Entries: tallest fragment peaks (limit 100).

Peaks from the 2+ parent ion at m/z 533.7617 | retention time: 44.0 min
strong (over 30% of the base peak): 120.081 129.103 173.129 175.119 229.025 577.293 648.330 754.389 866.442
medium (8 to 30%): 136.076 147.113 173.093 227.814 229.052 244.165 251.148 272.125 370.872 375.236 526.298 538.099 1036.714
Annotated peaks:
m/z 648.330: y6
m/z 120.081: imm F
m/z 175.119: y1
m/z 577.293: y5
m/z 866.442: y8
m/z 272.125: b3
m/z 375.236: y3
m/z 173.093: a2
Ranked matches:
1. EAAFASDSLR (0.99)
Theoretical neutral mass: 1065.5091 Da
Precursor error: -0.2 ppm
Bond coverage: 6 of 9
From protein: Potassium voltage-gated channel subfamily KQT member 5 (KCNQ5, Q9NR82)
Location: 895-904
Species: Homo sapiens
Observed mass: 1065.509 Da
Order taken from the database: E1-A2, S6-D7, S8-L9

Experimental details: In terms of species, the sample is from Homo sapiens. Protein digestion was performed with trypsin. Mass spectrometer Orbitrap Eclipse, fragmentation HCD.